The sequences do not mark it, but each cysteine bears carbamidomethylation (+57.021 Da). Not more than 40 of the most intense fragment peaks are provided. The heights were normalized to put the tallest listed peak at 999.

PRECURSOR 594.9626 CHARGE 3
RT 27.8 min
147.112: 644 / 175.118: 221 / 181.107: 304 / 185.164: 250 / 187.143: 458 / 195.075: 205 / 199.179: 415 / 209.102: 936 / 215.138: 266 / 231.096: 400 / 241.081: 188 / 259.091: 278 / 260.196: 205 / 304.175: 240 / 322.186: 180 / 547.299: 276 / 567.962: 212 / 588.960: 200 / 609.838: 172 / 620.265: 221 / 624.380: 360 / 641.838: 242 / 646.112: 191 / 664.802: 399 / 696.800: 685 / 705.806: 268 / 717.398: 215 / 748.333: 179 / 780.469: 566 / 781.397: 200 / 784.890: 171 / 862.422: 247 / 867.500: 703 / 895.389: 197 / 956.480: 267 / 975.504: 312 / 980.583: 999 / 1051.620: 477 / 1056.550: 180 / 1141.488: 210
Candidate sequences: {"EELEHFQM(+15.99)VHNIIK": "probable"}
PTMs: oxidation on M8
Explained intensity: 35%
Protein's organism: Flavobacterium johnsoniae
Precursor neutral mass: 1781.866 Da
Order not fixed by the main ion series: L3-E4, H5-V9, H10-N11
Annotated peaks:
y1 147.112
y3++ 187.143
a2 231.096
b2-H2O 241.081
b2 259.091
y2 260.196
precursor-H2O+++ 588.960
y10-CH4SO++ 609.838
b5-H2O 620.265
y5 624.380
y10++ 641.838
b11-H2O++ 696.800
b11++ 705.806
b7-H2O 895.389
b9-H2O 1141.488

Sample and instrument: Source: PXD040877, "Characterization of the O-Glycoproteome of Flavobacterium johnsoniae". The biological source of the sample is Flavobacterium johnsoniae UW101. Experimental condition: strain: UW101; material: soluble fraction; extract: SDS-PAGE gel bands, trypsin digest. Digestion protease: trypsin. Instrument used: Orbitrap Fusion Lumos.